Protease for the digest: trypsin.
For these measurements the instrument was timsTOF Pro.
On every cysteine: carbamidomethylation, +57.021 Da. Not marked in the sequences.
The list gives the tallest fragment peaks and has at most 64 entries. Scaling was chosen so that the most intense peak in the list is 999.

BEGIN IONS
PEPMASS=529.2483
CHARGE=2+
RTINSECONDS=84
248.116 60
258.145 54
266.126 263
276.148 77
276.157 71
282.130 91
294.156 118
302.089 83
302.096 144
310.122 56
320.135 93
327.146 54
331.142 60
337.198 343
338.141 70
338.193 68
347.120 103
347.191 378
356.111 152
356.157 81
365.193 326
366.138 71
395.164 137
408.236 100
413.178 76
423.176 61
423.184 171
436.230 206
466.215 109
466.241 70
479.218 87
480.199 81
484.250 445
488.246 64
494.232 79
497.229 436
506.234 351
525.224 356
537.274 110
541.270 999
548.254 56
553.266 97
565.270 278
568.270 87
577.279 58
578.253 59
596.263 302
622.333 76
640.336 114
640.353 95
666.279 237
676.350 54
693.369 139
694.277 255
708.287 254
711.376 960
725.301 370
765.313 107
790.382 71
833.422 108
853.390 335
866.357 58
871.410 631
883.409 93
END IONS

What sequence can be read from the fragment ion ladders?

The precursor ion (m/z 529.2483, charge 2+) has a neutral mass of 1056.482 Da.

y series, C-terminal residue first, counted from water plus a proton (19.018):
y2 276.157: +257.139 = a gap that fits E + K, or R + T (order open)
y3 347.191: +71.034 = A
y4 484.250: +137.059 = H
y5 541.270: +57.020 = G
y6 640.336: +99.066 = V
y7 711.376: +71.040 = A
y8 871.410: +160.034 = C(+57.02)
Difference between MH+ and the last y ion: 186.08 = W

What the steps support is WCAVGHA[257.139]; they leave the rest open.

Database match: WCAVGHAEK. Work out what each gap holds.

EK weighs 257.138, for the gap of 257.139.
Its calculated mass is 1056.481 Da, and the precursor gives 1056.482.

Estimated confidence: 0.99
Ion assignments: y2-H2O at 258.145, internal-GHA at 266.126, y2 at 276.157, internal-VGH at 294.156, internal-CAV at 331.142, b2 at 347.120, y3 at 347.191, b6^2+ at 356.157, internal-AVGH at 365.193, internal-GHAE at 395.164, y4-H2O at 466.241, y4 at 484.250, y5 at 541.270, y6-H2O at 622.333, y6 at 640.336, y7-H2O at 693.369, y7 at 711.376, y8-H2O at 853.390, y8 at 871.410